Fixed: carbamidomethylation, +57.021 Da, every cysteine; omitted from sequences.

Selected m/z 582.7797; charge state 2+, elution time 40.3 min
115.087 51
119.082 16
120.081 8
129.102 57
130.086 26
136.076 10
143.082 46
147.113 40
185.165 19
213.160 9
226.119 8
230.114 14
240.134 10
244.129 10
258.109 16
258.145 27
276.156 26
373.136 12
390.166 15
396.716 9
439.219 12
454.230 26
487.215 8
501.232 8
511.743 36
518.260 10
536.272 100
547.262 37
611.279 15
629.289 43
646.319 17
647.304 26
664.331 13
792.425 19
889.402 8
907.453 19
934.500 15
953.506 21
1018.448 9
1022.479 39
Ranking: {"AADDKQPYEK": "99%"}
Modified residues: none | Theoretical neutral mass: 1163.5459 Da | Mass error: -0.9 ppm | Matched intensity: 89% | Taxon: Homo sapiens | Residues the ladder does not order: none
Ion assignments:
115.087 51 a(2)
119.082 16 ?
120.081 8 ?
129.102 57 y(1)-H2O
130.086 26 y(1)-NH3
136.076 10 imm(Y)
143.082 46 b(2)
147.113 40 y(1)
185.165 19 ?
213.160 9 ?
226.119 8 QP internal
230.114 14 a(3)
240.134 10 ?
244.129 10 DK internal
258.109 16 b(3)
258.145 27 y(2)-H2O
276.156 26 y(2)
373.136 12 b(4)
390.166 15 PYE internal
396.716 9 y(6)²⁺
439.219 12 y(3)
454.230 26 y(7)²⁺
487.215 8 DDKQ internal
501.232 8 b(5)
511.743 36 y(8)²⁺
518.260 10 y(4)-H2O
536.272 100 y(4)
547.262 37 y(9)²⁺
611.279 15 b(6)-H2O
629.289 43 b(6)
646.319 17 y(5)-H2O
647.304 26 y(5)-NH3
664.331 13 y(5)
792.425 19 y(6)
889.402 8 b(8)
907.453 19 y(7)
934.500 15 ?
953.506 21 ?
1018.448 9 b(9)
1022.479 39 y(8)

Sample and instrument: In terms of species, the sample is from Homo sapiens. Sample conditions: material: kidney tissue; method: LC-MS/MS, Q Exactive HF. The fragments were produced by HCD.